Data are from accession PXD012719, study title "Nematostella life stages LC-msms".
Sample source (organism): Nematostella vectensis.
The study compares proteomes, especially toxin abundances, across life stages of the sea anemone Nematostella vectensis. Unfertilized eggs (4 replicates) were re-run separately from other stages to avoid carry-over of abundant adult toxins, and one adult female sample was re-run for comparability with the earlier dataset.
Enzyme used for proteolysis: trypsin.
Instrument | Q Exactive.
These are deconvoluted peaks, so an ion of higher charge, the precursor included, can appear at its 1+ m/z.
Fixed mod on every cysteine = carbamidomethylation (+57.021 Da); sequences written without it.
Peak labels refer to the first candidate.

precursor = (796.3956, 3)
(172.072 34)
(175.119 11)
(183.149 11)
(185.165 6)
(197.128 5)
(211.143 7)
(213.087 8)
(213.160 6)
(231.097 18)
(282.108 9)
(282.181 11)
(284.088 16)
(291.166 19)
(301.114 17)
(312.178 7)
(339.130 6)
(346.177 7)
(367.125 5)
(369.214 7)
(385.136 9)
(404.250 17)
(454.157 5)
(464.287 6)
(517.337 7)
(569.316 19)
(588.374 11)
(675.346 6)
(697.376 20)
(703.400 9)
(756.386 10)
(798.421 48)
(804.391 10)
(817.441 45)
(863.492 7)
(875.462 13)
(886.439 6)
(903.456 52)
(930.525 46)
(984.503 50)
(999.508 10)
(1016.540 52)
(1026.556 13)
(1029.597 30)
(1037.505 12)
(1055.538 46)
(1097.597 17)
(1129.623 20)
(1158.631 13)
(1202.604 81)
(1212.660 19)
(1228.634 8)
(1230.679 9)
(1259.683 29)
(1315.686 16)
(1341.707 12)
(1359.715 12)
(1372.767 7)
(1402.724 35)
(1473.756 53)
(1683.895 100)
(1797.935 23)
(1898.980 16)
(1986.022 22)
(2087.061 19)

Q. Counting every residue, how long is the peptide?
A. Its length is 22 residues.

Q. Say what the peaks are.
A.
175.119: y1 +R
312.178: y2 +H
569.316: y5 +GLS
697.376: y6 +Q
798.421: y7 +T
984.503: y8 +W
1055.538: y9 +A
1202.604: y10 +F
1315.686: y11 +I
1402.724: y12 +S
1473.756: y13 +A
1683.895: y15 +PI
1797.935: y16 +N
1898.980: y17 +T
1986.022: y18 +S
2087.061: y19 +T
172.072: b2 +GN
301.114: b3 +E
284.088: b3-NH3
385.136: b4-NH3
183.149: internal PI-CO
211.143: internal PI
213.087: internal ET-H2O
231.097: internal ET
282.181: internal PIA
369.214: internal PIAS

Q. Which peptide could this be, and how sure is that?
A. GNETSTNPIASIFAWTQGLSHR
Est. probability: 0.99
Other contenders: -

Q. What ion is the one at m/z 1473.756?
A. The peak at m/z 1473.756 comes from y13, that is, the last 13 residues (ASIFAWTQGLSHR), charge 1+.

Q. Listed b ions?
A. b2 and b3.

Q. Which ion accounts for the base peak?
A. The peak at m/z 1683.895 is the ion y15, which here means the last 15 residues (PIASIFAWTQGLSHR), charge 1+.

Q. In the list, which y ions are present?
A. y1, y2, y5, y6, y7, y8, y9, y10, y11, y12, y13, y15, y16, y17, y18 and y19.